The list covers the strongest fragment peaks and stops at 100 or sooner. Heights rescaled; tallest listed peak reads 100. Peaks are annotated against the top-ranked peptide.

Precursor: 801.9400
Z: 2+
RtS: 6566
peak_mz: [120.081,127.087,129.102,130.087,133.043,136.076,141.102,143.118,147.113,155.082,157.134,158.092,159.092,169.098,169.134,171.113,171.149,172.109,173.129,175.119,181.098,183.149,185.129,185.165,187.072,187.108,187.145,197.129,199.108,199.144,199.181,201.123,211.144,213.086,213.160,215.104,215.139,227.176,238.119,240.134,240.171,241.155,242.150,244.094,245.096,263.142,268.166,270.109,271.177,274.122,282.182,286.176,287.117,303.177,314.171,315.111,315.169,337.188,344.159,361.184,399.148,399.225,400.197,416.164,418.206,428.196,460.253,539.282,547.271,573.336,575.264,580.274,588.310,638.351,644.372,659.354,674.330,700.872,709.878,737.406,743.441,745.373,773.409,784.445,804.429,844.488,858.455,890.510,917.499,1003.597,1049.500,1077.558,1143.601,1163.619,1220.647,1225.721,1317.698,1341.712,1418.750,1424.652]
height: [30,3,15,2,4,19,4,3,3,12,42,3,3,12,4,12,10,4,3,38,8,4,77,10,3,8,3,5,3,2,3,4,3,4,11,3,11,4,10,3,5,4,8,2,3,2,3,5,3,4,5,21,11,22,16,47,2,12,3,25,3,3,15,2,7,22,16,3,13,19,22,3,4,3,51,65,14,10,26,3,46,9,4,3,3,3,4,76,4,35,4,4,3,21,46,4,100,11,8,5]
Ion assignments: 175.119 = y1, 361.184 = y3, 460.253 = y4, 573.336 = y5, 644.372 = y6, 743.441 = y7, 890.510 = y8, 1003.597 = y9, 1163.619 = y10, 1220.647 = y11, 1317.698 = y12, 659.354 = y12²⁺, 1418.750 = y13, 709.878 = y13²⁺, 185.129 = b2, 286.176 = b3, 158.092 = y1-NH3, 344.159 = y3-NH3, 700.872 = y13-H2O²⁺, 268.166 = b3-H2O, 157.134 = a2, 127.087 = int(PG-CO), 143.118 = int(VA-CO), 155.082 = int(PG), 171.113 = int(VA), 181.098 = int(TP-H2O), 185.165 = int(LV-CO), 187.072 = int(GE), 187.145 = int(LT-CO), 197.129 = int(LT-H2O), 199.108 = int(TP), 213.160 = int(LV), 215.139 = int(LT), 274.122 = int(C(cam)L), 315.111 = int(PGC(cam)), 399.225 = int(LVGE), 416.164 = int(TPGC(cam)), 428.196 = int(PGC(cam)L), 575.264 = int(PGC(cam)LF), 674.330 = int(PGC(cam)LFV), 120.081 = imm F, 133.043 = imm C(cam)
Best candidate: ALTPGC(cam)LFVALVGER (near certain)
Modified residues: carbamidomethylation on C6
Elemental formula: C72H119N19O20S
Monoisotopic mass: 1601.8599 Da
Explained intensity: 74%
Bond coverage: 12 of 14
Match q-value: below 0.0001
Protein match: UDP-N-acetylmuramoyl-tripeptide--D-alanyl-D-alanine ligase (murF, Q1D0S6)
Position in protein: 36-50

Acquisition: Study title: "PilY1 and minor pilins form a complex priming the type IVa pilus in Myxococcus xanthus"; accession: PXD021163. Derived from Myxococcus xanthus DK 1622. Experimental condition: strain: DK1622 derivative. Digestion protease: trypsin. The mass spectrometer used for acquisition was Q Exactive.